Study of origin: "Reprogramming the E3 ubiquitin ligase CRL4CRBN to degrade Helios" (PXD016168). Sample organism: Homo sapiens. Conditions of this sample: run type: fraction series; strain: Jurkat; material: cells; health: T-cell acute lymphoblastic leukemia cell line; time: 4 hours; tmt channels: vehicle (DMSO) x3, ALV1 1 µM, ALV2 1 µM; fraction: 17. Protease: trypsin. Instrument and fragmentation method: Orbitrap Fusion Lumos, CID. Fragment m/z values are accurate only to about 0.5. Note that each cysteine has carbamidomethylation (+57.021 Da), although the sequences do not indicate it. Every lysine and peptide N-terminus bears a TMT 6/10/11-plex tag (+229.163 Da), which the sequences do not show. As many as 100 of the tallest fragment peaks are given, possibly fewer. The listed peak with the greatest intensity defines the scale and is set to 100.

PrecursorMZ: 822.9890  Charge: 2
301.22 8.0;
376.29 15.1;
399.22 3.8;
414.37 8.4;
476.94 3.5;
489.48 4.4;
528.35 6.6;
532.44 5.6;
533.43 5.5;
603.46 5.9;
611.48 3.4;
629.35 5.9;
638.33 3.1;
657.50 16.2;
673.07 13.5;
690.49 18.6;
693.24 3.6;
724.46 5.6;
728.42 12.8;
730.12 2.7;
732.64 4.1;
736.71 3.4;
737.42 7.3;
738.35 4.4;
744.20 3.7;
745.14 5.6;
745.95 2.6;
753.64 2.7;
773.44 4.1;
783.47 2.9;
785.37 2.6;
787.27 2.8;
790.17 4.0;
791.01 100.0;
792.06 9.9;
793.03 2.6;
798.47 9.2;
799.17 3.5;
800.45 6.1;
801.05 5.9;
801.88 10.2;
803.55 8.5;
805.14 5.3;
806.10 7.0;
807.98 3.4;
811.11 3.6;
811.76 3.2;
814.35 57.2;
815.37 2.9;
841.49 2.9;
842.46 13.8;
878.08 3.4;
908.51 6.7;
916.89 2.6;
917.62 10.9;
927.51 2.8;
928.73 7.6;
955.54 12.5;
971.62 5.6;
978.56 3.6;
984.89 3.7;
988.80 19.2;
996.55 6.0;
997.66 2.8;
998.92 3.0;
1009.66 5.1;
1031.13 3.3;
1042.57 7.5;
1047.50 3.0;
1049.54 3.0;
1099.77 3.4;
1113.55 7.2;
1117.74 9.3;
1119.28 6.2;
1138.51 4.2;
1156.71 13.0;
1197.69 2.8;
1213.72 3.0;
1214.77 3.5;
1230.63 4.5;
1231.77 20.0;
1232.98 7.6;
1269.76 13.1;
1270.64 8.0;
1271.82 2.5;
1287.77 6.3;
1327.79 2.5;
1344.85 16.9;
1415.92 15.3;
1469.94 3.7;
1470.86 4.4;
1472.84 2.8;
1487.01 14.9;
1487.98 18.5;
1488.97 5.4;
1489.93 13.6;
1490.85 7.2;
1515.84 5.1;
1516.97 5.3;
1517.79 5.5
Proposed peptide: ALNEANLSNLK (prob. 99%)
Molecular formula: C66[13C]8H127N17[15N]2O22
Explained intensity: 43%
Bonds covered: 10 of 10
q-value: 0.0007
Protein: Proteasome activator complex subunit 1 (PSME1, Q06323)
Residues: 48-58
Neutral mass: 1643.963 Da
Peak annotations: b1 = 301.22; y1 = 376.29; b2 = 414.37; y2 = 489.48; b3 = 528.35; y3 = 603.46; a4 = 629.35; b4 = 657.50; y10^2 = 673.07; y4 = 690.49; b5 = 728.42; y5 = 803.55; p-H2O^2 = 814.35; b6 = 842.46; y6 = 917.62; b7 = 955.54; y7-NH3 = 971.62; y7 = 988.80; b8 = 1042.57; y8-H2O = 1099.77; y8 = 1117.74; b9 = 1156.71; y9-H2O = 1213.72; y9-NH3 = 1214.77; y9 = 1231.77; b10 = 1269.76; b10 isotope = 1270.64; y10-NH3 = 1327.79; y10 = 1344.85